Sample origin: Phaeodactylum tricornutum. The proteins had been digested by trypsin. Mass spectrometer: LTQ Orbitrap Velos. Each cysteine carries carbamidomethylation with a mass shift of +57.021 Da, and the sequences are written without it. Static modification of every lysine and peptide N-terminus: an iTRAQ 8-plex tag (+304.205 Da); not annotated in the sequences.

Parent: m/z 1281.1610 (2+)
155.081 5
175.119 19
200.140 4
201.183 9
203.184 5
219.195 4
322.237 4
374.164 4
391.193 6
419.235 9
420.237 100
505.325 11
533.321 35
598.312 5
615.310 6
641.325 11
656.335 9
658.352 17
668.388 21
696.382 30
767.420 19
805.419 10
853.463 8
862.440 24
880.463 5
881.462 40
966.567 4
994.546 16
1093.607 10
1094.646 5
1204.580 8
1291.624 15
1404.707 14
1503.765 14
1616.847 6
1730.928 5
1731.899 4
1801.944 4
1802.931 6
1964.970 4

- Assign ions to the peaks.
  175.119 y1
391.193 y3
658.352 y6
805.419 y7
420.237 b1
533.321 b2
696.382 b3
767.420 b4
881.462 b5
994.546 b6
1093.607 b7
374.164 y3-NH3
641.325 y6-NH3
1291.624 y13-CH4SO
1404.707 y14-CH4SO
1503.765 y15-CH4SO
1616.847 y16-CH4SO
1801.944 y18-CH4SO
505.325 a2
668.388 a3
853.463 a5
155.081 int PG

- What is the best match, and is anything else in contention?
  DLYANIVLSGGTTM(+15.99)FPGISER, probability 99%

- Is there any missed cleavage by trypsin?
  It has none.